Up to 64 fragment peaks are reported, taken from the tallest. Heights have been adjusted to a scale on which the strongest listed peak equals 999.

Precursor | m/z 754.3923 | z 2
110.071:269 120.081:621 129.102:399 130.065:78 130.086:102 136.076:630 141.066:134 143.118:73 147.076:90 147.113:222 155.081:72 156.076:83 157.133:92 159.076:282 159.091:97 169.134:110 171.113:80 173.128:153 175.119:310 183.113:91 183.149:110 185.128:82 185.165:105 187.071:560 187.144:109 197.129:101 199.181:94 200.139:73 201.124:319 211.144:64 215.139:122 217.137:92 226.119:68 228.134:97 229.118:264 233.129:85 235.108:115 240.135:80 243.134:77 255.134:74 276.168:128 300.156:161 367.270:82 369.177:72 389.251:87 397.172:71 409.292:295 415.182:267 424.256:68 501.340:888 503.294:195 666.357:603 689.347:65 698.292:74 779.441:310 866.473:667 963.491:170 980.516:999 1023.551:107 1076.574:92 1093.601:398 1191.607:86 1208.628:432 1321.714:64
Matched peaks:
175.119	y1+ +R
276.168	y2+ +T
389.251	y3+ +L
503.294	y4+ +N
666.357	y5+ +Y
779.441	y6+ +I
866.473	y7+ +S
980.516	y8+ +N
1093.601	y9+ +L
1208.628	y10+ +D
1321.714	y11+ +L
187.071	b2+ +GE
300.156	b3+ +L
415.182	b4+ +D
963.491	y8-NH3+
1076.574	y9-NH3+
1191.607	y10-NH3+
397.172	b4-H2O+
159.076	a2+
173.128	SI-CO internal
183.113	SI-H2O internal
187.144	LT-CO internal
197.129	LT-H2O internal
200.139	LN-CO internal
201.124	SI internal
215.139	LT internal
228.134	LN internal
229.118	LD internal
243.134	EL internal
136.076	Imm-Y
Assignment: GELDLNSIYNLTR
How sure: 0.99
Elemental formula: C65H106N18O23; Error: +1.5 ppm; Share of listed intensity explained: 61%; Cleavages seen: 11 of 12

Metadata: The enzyme used for digestion was trypsin. Fragmentation: HCD; instrument: Orbitrap Exploris 480.